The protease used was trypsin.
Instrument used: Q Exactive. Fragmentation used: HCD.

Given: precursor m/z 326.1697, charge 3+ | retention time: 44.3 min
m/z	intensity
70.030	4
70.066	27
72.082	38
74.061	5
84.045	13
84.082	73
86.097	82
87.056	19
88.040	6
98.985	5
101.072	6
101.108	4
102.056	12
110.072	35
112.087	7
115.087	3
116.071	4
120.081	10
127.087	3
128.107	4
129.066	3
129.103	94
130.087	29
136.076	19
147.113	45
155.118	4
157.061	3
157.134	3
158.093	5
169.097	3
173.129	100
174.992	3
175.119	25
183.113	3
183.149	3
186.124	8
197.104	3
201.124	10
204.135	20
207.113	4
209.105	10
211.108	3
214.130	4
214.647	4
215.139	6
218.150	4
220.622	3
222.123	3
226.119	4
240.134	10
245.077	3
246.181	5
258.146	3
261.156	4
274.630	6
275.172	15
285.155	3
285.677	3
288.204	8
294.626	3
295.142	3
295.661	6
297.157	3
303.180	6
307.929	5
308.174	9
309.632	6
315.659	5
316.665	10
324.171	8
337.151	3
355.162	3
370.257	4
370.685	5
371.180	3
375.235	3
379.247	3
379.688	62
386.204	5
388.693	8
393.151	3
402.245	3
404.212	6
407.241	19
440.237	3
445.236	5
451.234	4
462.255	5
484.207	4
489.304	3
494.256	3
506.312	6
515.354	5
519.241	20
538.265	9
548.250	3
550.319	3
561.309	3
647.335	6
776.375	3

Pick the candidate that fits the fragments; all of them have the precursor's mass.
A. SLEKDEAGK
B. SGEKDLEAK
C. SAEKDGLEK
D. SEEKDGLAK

Answer: A (SLEKDEAGK).

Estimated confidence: 99%
Fragment ions: 74.06 -> y1^2 | 84.05 -> immonium E-H2O | 84.08 -> immonium K-NH3 | 86.10 -> immonium L/I | 88.04 -> immonium D | 101.11 -> immonium K | 102.06 -> immonium E | 129.10 -> y1-H2O | 130.09 -> y1-NH3 | 147.11 -> y1 | 173.13 -> a2 | 183.11 -> b2-H2O | 186.12 -> y2-H2O | 201.12 -> b2 | 204.14 -> y2 | 258.15 -> y3-NH3 | 275.17 -> y3 | 297.16 -> y8^3 | 315.66 -> y6-NH3^2 | 324.17 -> y6^2 | 379.69 -> y7-H2O^2 | 386.20 -> y4-H2O | 388.69 -> y7^2 | 404.21 -> y4 | 445.24 -> y8^2 | 519.24 -> y5 | 647.34 -> y6 | 776.38 -> y7